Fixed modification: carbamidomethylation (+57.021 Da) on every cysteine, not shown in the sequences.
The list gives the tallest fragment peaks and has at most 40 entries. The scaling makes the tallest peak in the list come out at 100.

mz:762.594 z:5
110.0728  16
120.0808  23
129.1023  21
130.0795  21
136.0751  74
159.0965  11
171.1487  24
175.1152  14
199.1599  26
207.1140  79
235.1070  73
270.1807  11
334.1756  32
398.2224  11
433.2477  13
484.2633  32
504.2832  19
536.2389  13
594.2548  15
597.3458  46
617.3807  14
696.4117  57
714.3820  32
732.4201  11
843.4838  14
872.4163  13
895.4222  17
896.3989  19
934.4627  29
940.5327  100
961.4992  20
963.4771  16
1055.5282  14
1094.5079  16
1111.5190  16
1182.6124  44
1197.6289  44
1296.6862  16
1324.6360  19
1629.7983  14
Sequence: AYVVVNDAGYHQLISHWLHTHAVQEPFVIATHR
Estimated confidence: strong
Modified residues: none
Chemical formula: C176H258N50O46
Calculated mass: 3807.9386 Da
Explained intensity: 57%
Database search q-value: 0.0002
Precursor neutral mass: 3807.934 Da
Order not fixed by the main ion series: A1-Y2, V5-A22, Q24-E25, T31-R33
Fragment matches:
y3^2+ 207.1140
y4 484.2633
y5 597.3458
y6 696.4117
y7 843.4838
y8 940.5327
y10 1197.6289
y11 1296.6862
b2 235.1070
b3 334.1756
b4 433.2477
b9-NH3 872.4163
imm(H) 110.0728
imm(F) 120.0808
imm(Y) 136.0751

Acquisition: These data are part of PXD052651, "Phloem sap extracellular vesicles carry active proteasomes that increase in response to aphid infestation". Species of origin: Cucumis melo var. momordica. The study characterises the proteome of extracellular vesicles isolated from melon phloem sap and asks how it changes in response to aphid infestation. Vesicle samples from aphid-infested and non-infested plants were analysed; each run holds two pooled samples, with two runs per condition. Digestion protease: trypsin. The measurements were made on TripleTOF 5600.